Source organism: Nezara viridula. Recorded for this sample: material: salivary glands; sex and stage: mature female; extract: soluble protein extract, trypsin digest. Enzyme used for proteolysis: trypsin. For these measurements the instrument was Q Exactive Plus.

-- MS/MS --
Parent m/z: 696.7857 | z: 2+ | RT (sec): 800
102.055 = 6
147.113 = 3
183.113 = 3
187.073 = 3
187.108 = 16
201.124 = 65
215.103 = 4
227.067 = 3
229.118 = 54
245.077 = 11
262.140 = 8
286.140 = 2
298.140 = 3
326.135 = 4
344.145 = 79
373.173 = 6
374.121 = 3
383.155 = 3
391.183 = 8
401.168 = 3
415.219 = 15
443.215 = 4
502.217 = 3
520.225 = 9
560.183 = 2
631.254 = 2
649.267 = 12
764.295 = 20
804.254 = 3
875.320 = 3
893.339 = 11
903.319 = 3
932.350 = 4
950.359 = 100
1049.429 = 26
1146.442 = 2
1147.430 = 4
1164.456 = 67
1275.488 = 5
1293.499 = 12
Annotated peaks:
  147.11 y1+
  262.14 y2+
  391.18 y3+
  520.23 y4+
  649.27 y5+
  764.30 y6+
  893.34 y7+
  950.36 y8+
  1049.43 y9+
  1164.46 y10+
  1293.50 y11+
  229.12 b2+
  344.15 b3+
  443.22 b4+
  373.17 y3-H2O+
  502.22 y4-H2O+
  631.25 y5-H2O+
  875.32 y7-H2O+
  932.35 y8-H2O+
  1146.44 y10-H2O+
  1147.43 y10-NH3+
  1275.49 y11-H2O+
  326.14 b3-H2O+
  201.12 a2+
  415.22 a4+
  187.07 int. GE
  187.11 int. DV-CO
  215.10 int. DV
  227.07 int. ED-H2O
  245.08 int. ED
  286.14 int. VGE
  374.12 int. EDE
  401.17 int. EDVG
  102.06 imm E
Sequence: VEDVGEDEEEDK
Probability: 0.99
Mods: none; Calculated monoisotopic mass: 1391.5576 Da; Precursor mass error: -0.6 ppm; Explained intensity: 97%; Measured neutral mass: 1391.557 Da; Order not fixed by the main ion series: none